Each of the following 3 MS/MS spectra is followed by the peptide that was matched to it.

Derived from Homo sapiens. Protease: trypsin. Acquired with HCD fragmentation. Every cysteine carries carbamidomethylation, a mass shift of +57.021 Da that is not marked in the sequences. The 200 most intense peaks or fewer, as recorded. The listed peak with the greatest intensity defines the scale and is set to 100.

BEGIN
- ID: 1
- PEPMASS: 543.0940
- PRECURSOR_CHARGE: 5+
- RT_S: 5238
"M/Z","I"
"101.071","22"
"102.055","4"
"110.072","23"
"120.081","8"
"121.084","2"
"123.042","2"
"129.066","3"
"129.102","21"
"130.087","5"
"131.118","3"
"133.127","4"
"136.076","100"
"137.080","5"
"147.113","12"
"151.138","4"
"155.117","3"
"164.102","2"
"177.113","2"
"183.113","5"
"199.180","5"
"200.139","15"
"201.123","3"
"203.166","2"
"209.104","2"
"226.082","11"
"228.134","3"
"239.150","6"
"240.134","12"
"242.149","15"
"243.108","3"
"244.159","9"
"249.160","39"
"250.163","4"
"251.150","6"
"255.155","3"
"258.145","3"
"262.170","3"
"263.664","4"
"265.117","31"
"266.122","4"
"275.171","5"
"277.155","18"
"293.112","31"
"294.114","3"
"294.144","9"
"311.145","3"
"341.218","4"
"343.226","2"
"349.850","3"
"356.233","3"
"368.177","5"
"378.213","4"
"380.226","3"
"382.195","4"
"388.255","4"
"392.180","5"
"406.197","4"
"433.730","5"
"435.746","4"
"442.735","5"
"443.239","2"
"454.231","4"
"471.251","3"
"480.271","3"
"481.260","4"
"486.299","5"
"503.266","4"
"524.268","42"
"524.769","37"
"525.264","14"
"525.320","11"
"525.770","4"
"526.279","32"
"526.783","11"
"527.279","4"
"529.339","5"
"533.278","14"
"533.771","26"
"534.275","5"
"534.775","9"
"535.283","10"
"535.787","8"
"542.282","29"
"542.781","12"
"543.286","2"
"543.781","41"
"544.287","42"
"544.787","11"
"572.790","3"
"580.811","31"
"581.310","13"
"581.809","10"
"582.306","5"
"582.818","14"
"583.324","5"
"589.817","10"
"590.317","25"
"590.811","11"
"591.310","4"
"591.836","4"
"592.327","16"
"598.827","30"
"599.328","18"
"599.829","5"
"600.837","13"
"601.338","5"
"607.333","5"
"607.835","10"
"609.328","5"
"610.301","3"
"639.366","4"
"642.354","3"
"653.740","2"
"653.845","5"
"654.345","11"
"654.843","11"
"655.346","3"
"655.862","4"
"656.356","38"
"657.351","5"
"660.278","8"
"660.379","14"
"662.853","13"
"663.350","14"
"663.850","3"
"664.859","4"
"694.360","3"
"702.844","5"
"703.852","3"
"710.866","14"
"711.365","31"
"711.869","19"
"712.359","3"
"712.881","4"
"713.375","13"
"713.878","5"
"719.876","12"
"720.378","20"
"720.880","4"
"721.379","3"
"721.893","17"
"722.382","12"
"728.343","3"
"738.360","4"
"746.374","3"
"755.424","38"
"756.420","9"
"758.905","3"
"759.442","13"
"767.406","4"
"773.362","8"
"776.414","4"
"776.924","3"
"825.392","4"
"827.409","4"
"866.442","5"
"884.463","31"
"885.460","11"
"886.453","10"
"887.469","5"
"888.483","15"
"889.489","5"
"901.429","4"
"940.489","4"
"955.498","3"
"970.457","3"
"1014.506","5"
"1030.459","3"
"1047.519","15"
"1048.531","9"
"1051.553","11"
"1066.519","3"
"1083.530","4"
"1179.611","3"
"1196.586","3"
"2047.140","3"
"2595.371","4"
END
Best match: QKVDAYHLQLQNLLYEVMHLQK
Est. probability: 99%
Mods: none
Bond coverage: 15 of 21
Organism: Homo sapiens
Measured neutral mass: 2710.434 Da
Peak annotations:
- 147.113: y1
- 275.171: y2
- 388.255: y3
- 525.320: y4
- 656.356: y5
- 755.424: y6
- 378.213: y6 2+
- 884.463: y7
- 442.735: y7 2+
- 1047.519: y8
- 524.268: y8 2+
- 349.850: y8 3+
- 580.811: y9 2+
- 356.233: b3
- 471.251: b4
- 955.498: b8
- 598.827: b10 2+
- 662.853: b11 2+
- 719.876: b12 2+
- 776.414: b13 2+
- 129.102: y1-H2O
- 130.087: y1-NH3
- 258.145: y2-NH3
- 433.730: y7-H2O 2+
- 239.150: b2-H2O
- 240.134: b2-NH3
- 120.081: b2-H2O 2+
- 454.231: b4-NH3
- 525.264: b5-NH3
- 825.392: b7-NH3
- 533.278: b9-H2O 2+
- 533.771: b9-NH3 2+
- 1179.611: b10-NH3
- 589.817: b10-H2O 2+
- 590.317: b10-NH3 2+
- 653.845: b11-H2O 2+
- 654.345: b11-NH3 2+
- 710.866: b12-H2O 2+
- 711.365: b12-NH3 2+
- 767.406: b13-H2O 2+
- 101.071: a1
- 200.139: internal NL-CO
- 228.134: internal NL
- 242.149: internal LQ
- 243.108: internal QN
- 249.160: internal LY-CO
- 251.150: internal HL
- 265.117: internal YE-CO
- 277.155: internal LY
- 293.112: internal YE
- 341.218: internal NLL
- 368.177: internal VMH
- 392.180: internal YEV
- 406.197: internal LYE
- 481.260: internal VMHL
- 102.055: immonium E
- 110.072: immonium H
- 136.076: immonium Y
- 137.080: immonium Y isotope
- 250.163: internal LY-CO isotope
- 266.122: internal YE-CO isotope
- 294.114: internal YE isotope
- 443.239: y7 2+ isotope
- 524.769: y8 2+ isotope
- 534.275: b9-NH3 2+ isotope
- 581.310: y9 2+ isotope
- 581.809: y9 2+ 2nd isotope
- 582.306: y9 2+ 3rd isotope
- 599.328: b10 2+ isotope
- 599.829: b10 2+ 2nd isotope
- 654.843: b11-NH3 2+ isotope
- 655.346: b11-NH3 2+ 2nd isotope
- 663.350: b11 2+ isotope
- 663.850: b11 2+ 2nd isotope
- 711.869: b12-NH3 2+ isotope
- 720.378: b12 2+ isotope
- 720.880: b12 2+ 2nd isotope
- 721.379: b12 2+ 3rd isotope
- 885.460: y7 isotope
- 1048.531: y8 isotope

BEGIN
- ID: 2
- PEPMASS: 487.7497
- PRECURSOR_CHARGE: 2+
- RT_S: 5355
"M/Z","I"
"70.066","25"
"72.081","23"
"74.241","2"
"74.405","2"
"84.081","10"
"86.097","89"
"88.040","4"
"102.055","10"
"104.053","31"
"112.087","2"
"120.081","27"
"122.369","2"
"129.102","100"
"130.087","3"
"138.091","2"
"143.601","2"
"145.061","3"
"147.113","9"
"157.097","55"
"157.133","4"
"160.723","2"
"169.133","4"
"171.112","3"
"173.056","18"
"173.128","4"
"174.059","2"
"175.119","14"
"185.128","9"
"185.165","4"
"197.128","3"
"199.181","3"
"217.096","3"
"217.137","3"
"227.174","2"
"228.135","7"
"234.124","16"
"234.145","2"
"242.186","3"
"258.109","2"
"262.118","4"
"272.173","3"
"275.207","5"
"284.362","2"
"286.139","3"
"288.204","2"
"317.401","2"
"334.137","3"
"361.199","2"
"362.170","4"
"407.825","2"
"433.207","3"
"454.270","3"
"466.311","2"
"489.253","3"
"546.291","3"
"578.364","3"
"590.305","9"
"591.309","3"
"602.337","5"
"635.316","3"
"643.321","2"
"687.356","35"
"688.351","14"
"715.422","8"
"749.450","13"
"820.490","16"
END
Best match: [Carbamyl]-LMPTQWR
Est. probability: 95%
Mods: carbamylation on the N-terminus
Bond coverage: 5 of 6
Organism: Homo sapiens
Measured neutral mass: 973.485 Da
Peak annotations:
- 175.119: y1
- 361.199: y2
- 590.305: y4
- 687.356: y5
- 157.097: b1
- 129.102: a1
- 70.066: immonium P
- 86.097: immonium L/I
- 104.053: immonium M
- 112.087: immonium R-NH3
- 591.309: y4 isotope

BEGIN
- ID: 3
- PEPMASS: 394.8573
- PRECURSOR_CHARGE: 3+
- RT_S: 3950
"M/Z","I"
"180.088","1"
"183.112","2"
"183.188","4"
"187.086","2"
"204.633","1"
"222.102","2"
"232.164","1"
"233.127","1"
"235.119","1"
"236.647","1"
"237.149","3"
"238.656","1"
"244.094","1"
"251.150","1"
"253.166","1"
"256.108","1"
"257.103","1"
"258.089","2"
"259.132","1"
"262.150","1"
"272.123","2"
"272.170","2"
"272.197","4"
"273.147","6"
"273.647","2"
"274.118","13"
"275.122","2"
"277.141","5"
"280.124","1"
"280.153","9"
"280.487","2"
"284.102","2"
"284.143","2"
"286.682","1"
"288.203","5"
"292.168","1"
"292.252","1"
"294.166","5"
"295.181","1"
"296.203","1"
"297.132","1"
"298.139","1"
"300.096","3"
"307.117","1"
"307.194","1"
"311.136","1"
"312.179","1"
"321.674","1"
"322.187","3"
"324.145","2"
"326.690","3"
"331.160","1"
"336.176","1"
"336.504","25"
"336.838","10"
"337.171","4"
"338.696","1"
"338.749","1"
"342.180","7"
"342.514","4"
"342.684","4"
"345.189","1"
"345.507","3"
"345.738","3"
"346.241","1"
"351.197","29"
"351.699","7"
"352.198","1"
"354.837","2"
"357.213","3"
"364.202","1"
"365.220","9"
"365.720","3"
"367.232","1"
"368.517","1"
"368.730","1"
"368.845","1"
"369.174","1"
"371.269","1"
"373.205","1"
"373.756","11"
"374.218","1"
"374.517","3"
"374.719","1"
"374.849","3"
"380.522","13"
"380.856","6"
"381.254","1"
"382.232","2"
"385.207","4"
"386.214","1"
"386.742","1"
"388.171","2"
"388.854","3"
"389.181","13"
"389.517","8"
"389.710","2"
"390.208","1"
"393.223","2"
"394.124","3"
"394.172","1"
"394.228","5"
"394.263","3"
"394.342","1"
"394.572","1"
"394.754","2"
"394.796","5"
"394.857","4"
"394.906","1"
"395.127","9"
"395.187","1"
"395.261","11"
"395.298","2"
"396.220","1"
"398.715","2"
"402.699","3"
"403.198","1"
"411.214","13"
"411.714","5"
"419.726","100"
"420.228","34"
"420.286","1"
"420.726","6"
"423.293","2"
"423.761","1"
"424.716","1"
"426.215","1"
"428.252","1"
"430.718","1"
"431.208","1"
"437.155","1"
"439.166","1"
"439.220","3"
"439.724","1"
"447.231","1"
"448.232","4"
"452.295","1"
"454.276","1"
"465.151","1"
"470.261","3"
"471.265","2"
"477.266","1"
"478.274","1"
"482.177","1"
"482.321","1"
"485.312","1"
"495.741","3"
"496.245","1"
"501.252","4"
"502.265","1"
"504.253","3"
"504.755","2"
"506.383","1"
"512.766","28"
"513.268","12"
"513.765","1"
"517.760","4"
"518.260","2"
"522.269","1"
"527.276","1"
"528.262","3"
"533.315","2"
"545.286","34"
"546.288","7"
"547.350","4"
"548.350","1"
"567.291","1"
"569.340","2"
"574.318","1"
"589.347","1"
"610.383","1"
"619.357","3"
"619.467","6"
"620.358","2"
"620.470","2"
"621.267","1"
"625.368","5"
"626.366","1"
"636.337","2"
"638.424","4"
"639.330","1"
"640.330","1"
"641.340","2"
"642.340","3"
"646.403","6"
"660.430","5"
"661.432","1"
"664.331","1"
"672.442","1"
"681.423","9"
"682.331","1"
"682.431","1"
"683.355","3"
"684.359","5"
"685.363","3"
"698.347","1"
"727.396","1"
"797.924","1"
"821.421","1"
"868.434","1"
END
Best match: [Carbamyl]-DWHRPCLR
Est. probability: 99%
Mods: carbamylation on the N-terminus
Bond coverage: 6 of 7
Organism: Homo sapiens
Measured neutral mass: 1181.550 Da
Peak annotations:
- 288.203: y2
- 448.232: y3
- 545.286: y4
- 273.147: y4 2+
- 351.197: y5 2+
- 419.726: y6 2+
- 280.153: y6 3+
- 512.766: y7 2+
- 342.180: y7 3+
- 482.177: b3
- 431.208: y3-NH3
- 527.276: y4-H2O
- 528.262: y4-NH3
- 684.359: y5-NH3
- 821.421: y6-NH3
- 411.214: y6-NH3 2+
- 504.253: y7-NH3 2+
- 388.854: parent-H2O 3+
- 389.181: parent-NH3 3+
- 394.857: parent 3+
- 258.089: internal PC
- 294.166: internal HR
- 324.145: internal WH
- 273.647: y4 2+ isotope
- 280.487: y6 3+ isotope
- 342.514: y7 3+ isotope
- 351.699: y5 2+ isotope
- 352.198: y5 2+ 2nd isotope
- 389.517: parent-NH3 3+ isotope
- 395.187: parent 3+ isotope
- 411.714: y6-NH3 2+ isotope
- 420.228: y6 2+ isotope
- 420.726: y6 2+ 2nd isotope
- 504.755: y7-NH3 2+ isotope
- 513.268: y7 2+ isotope
- 513.765: y7 2+ 2nd isotope
- 546.288: y4 isotope
- 685.363: y5-NH3 isotope